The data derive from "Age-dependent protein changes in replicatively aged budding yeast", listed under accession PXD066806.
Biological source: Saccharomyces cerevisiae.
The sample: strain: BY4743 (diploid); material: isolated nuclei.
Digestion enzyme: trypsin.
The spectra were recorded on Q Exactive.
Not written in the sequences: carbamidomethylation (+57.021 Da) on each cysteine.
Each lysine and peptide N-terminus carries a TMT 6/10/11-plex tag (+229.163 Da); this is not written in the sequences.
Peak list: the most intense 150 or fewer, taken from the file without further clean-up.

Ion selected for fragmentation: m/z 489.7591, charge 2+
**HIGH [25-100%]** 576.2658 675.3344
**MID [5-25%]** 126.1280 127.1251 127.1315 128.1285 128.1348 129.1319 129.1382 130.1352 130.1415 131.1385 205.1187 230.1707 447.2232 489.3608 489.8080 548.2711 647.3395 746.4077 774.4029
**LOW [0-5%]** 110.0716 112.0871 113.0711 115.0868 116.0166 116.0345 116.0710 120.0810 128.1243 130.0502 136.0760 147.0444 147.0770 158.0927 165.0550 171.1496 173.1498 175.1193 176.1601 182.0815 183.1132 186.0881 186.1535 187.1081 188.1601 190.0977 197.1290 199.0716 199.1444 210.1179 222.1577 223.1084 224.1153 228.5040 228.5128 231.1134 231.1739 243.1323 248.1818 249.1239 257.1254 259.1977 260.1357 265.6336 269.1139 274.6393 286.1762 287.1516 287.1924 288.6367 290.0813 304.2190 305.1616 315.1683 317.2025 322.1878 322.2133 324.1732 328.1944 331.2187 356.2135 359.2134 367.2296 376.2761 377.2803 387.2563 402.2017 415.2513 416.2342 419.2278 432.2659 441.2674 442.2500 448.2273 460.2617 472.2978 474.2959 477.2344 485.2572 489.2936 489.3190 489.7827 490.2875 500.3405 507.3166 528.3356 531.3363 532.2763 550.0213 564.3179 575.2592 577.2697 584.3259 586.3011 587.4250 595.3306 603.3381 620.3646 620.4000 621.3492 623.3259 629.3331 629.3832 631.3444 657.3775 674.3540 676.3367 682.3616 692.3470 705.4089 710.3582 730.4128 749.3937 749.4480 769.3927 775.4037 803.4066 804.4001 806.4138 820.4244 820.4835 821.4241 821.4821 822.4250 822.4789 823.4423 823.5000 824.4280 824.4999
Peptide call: GCEVVVS (prob. 90%)
Mods: only the fixed ones | Calculated mass: 977.5055 Da | Error: -1.9 ppm | Bonds covered: 5 of 6 | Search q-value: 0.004 | From protein: Small ribosomal subunit protein uS3 (RPS3, P05750) | Protein positions: 133-139 | Taxon: Saccharomyces cerevisiae | Neutral mass: 977.504 Da | Termini: one end was not made by the enzyme | Order not shown by the fragments: V6-S7
Matched peaks:
- 126.1280: reporter ion
- 127.1251: reporter ion
- 127.1315: reporter ion
- 128.1243: reporter ion
- 128.1285: reporter ion
- 128.1348: reporter ion
- 129.1319: reporter ion
- 129.1382: reporter ion
- 130.1352: reporter ion
- 130.1415: reporter ion
- 131.1385: reporter ion
- 171.1496: int(VV-CO)
- 187.1081: y2-H2O
- 199.1444: int(VV)
- 205.1187: y2
- 230.1707: cleaved tag
- 231.1739: cleaved tag isotope
- 259.1977: a1
- 286.1762: y3-H2O
- 287.1924: b1
- 290.0813: int(CE)
- 419.2278: a2
- 447.2232: b2
- 448.2273: b2 isotope
- 548.2711: a3
- 576.2658: b3
- 577.2697: b3 isotope
- 647.3395: a4
- 675.3344: b4
- 676.3367: b4 isotope
- 746.4077: a5
- 774.4029: b5
- 775.4037: b5 isotope